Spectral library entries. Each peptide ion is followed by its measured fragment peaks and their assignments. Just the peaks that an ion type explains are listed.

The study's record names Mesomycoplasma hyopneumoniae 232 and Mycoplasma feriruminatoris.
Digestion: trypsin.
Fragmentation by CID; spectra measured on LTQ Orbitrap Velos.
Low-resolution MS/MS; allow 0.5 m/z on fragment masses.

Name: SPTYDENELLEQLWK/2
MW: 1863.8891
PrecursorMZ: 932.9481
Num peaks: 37
333.24 33 y2
446.37 29 y3
556.27 13 y4-H2O
557.37 22 y4-NH3
564.22 30 b5
574.32 38 y4
575.37 14 y4 13C
651.54 12 y10²⁺
685.43 20 y5-H2O
703.41 88 y5
704.39 26 y5 13C
790.53 11 y12²⁺
816.48 100 y6
817.57 35 y6 13C
889.42 30 y14²⁺
1049.57 17 b9
1058.66 49 y8
1059.64 20 y8 13C
1144.61 13 b10-H2O
1155.66 14 y9-NH3
1162.68 19 b10
1172.69 74 y9
1173.77 30 y9 13C
1274.61 16 b11-NH3
1283.72 11 y10-H2O
1291.73 40 b11
1292.78 14 b11 13C
1301.72 55 y10
1302.73 23 y10 13C
1416.73 85 y11
1417.82 42 y11 13C
1532.86 17 b13
1533.73 11 b13 13C
1579.89 29 y12
1580.99 31 y12 13C
1680.88 24 y13
1681.92 19 y13 13C
Certainty: 0.99

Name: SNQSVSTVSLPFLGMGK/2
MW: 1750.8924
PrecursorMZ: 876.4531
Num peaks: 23
392.28 7 y4
498.24 10 b5-H2O
505.28 8 y5
516.32 7 b5
732.49 5 y7-NH3
749.44 100 y7
750.44 26 y7 13C
785.42 13 b8-H2O
803.53 8 b8
804.44 5 b8 13C
844.56 10 y8-H2O
949.67 98 y9
950.60 37 y9 13C
985.51 9 b10-H2O
1003.69 6 b10
1048.57 31 y10
1049.65 10 y10 13C
1149.70 15 y11
1150.71 8 y11 13C
1236.73 49 y12
1237.76 26 y12 13C
1335.76 7 y13
1422.90 8 y14
Certainty: 0.99

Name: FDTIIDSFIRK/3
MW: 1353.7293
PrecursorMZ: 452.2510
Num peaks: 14
235.06 5 a2
263.08 11 b2
325.82 16 y5²⁺
364.13 2 b3
383.26 4 y6²⁺
416.36 3 y3
496.44 15 y8²⁺
537.95 11 y9-H2O²⁺
547.02 100 y9²⁺
604.50 40 y10²⁺
650.42 4 y5
651.43 2 y5 13C
765.42 3 y6
766.49 2 y6 13C
Certainty: 0.99

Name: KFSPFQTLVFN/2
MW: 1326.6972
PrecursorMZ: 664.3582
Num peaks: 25
263.02 9 y2-NH3
276.12 4 b2
280.10 33 y2
363.16 10 b3
379.22 11 y3
593.21 16 y5
594.22 4 y5 13C
598.53 24 b10²⁺
607.27 14 b5
717.29 7 b6-H2O
721.47 6 y6
735.40 19 b6
736.42 7 b6 13C
836.44 10 b7
837.36 5 b7 13C
949.59 29 b8
950.52 13 b8 13C
965.52 17 y8
966.53 7 y8 13C
1030.66 4 b9-H2O
1031.60 5 b9-NH3
1048.59 100 b9
1049.59 41 b9 13C
1195.66 28 b10
1196.74 14 b10 13C
Certainty: 0.99